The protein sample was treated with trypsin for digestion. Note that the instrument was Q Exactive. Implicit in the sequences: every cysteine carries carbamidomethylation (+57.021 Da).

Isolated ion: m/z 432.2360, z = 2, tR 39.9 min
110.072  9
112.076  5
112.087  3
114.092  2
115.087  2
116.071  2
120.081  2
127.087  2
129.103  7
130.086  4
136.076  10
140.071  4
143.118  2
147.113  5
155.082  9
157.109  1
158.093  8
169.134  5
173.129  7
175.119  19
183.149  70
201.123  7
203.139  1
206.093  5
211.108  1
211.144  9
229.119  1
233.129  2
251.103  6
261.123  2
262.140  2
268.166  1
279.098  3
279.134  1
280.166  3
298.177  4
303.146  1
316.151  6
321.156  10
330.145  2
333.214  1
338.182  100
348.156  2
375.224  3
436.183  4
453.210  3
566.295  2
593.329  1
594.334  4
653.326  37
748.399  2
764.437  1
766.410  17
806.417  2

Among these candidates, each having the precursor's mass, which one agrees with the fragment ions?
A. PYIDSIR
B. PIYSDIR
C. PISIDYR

C fits best. The matched b and y ions number 3 for A, 4 for B and 8 for C.

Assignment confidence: 0.99
Peak assignments: 338.182 y2 | 183.149 a2 | 653.326 y5 | 175.119 y1 | 766.410 y6 | 136.076 imm Y | 321.156 y2-NH3 | 211.144 b2 | 158.093 y1-NH3 | 173.129 int IS-CO | 201.123 int IS | 251.103 int DY-CO | 316.151 int SID | 436.183 y3-NH3 | 298.177 b3 | 453.210 y3 | 112.087 imm R-NH3 | 280.166 b3-H2O | 279.098 int DY | 566.295 y4 | 748.399 y6-H2O | 157.109 y1-H2O | 229.119 int ID